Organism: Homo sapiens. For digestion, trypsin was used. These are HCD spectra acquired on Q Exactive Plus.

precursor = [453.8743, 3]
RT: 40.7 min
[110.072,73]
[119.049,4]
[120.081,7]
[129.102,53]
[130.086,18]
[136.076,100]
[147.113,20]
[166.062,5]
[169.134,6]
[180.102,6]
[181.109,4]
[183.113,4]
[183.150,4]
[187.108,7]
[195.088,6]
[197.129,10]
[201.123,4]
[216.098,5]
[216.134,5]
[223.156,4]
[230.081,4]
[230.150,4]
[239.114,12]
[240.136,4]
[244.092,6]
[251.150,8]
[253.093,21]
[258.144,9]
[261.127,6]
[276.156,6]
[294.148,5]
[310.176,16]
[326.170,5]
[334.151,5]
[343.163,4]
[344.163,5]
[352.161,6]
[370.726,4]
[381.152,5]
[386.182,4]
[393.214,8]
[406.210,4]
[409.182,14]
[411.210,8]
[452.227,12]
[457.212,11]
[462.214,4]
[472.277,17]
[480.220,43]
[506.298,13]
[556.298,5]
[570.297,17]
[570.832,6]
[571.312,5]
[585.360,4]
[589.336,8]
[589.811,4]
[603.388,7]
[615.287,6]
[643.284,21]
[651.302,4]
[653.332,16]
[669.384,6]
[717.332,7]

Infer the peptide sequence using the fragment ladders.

The precursor sits at m/z 453.8743 with charge 3+, so the neutral mass is 1358.601 Da.

The y series is read from the C-terminus and starts from water plus a proton (19.018):
y1 147.113: +128.095 = K
y2 310.176: +163.063 = Y
y3 457.212: +147.036 = M(+15.99)
y4 570.297: +113.085 = L/I
y5 717.332: +147.035 = M(+15.99)
Gap between the last y ion and the whole peptide (MH+): 642.28 = a gap of unknown composition

Here is the b series, read from the N-terminus and starting from a proton (1.007):
b2 253.093: +252.086 = perhaps D + H (order unknown)
b3 352.161: +99.068 = V
b4 409.182: +57.021 = G
b5 480.220: +71.038 = A
b6 643.284: +163.064 = Y

That gives [252.086]VGAYM(ox)LM(ox)YK; these steps do not settle the rest. Mass does not tell L from I, so L stands for either.

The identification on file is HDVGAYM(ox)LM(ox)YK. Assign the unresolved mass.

HD weighs 252.086, for the gap of 252.086.
The whole peptide comes to 1358.600 Da, against 1358.601 measured.

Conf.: firm, 99%
Marked peaks:
110.072,H immonium
129.102,y1-H2O
130.086,y1-NH3
136.076,Y immonium
147.113,y1
253.093,b2
261.127,internal M(ox)L
310.176,y2
334.151,b3-H2O
343.163,internal DVGA
352.161,b3
393.214,y3-CH4SO
409.182,b4
452.227,a5
457.212,y3
462.214,b5-H2O
480.220,b5
506.298,y4-CH4SO
570.297,y4
615.287,a6
643.284,b6
653.332,y5-CH4SO
717.332,y5